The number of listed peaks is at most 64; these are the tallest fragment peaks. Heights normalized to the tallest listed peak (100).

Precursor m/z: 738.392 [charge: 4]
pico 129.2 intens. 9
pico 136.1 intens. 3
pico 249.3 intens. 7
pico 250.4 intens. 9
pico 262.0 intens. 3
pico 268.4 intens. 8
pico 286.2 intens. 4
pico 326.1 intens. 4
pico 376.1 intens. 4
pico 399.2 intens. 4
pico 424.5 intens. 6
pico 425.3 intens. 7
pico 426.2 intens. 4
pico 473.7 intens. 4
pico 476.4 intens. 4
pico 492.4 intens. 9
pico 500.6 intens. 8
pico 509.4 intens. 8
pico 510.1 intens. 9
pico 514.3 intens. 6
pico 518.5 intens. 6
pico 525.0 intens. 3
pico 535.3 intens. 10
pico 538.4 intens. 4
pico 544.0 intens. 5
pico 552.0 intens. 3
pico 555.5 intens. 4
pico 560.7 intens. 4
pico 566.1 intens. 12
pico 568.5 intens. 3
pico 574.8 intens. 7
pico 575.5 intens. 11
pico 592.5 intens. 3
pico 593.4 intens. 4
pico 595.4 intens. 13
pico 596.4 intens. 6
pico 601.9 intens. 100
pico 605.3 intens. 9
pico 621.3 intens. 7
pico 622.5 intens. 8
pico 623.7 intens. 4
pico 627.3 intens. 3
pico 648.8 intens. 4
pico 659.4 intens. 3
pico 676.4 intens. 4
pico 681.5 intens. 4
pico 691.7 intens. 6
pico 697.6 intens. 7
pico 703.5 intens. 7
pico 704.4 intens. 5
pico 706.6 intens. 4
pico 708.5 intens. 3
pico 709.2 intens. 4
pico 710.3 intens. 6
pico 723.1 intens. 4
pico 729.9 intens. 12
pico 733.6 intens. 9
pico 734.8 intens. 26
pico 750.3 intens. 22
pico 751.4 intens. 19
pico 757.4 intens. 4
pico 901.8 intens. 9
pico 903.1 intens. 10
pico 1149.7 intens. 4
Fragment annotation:
| m/z | ion |
|---|---|
| 129.2 | y1-H2O |
| 136.1 | imm Y |
| 425.3 | b5 |
| 535.3 | y4 |
| 601.9 | y16+++ |
| 605.3 | y5-NH3 |
| 621.3 | b7 |
| 622.5 | y5 |
| 734.8 | y20+++ |
| 750.3 | b8 |
| 901.8 | y16++ |
Match: KPGAAPVEPSTLPPVSQSLHTPHSPYQK
Confidence in the match: fairly confident
Could also be: none close
Backbone bonds with an ion: 6 of 27; Organism: Mus musculus; Measured neutral mass: 2949.539 Da; Order taken from the database: K1-A5, P6-V7, P9-L12, P13-H23, P25-K28

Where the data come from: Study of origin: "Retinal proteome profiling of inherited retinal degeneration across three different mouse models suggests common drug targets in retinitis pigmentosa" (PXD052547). Sample organism: Mus musculus. Recorded for this sample: material: retina; genotype: RhoP23H/WT heterozygous; health: retinitis pigmentosa model (autosomal dominant). enzyme=trypsin. Fragment spectra were generated by HCD and measured on Orbitrap Fusion Lumos. MS2 resolution: low (0.5 m/z tolerance).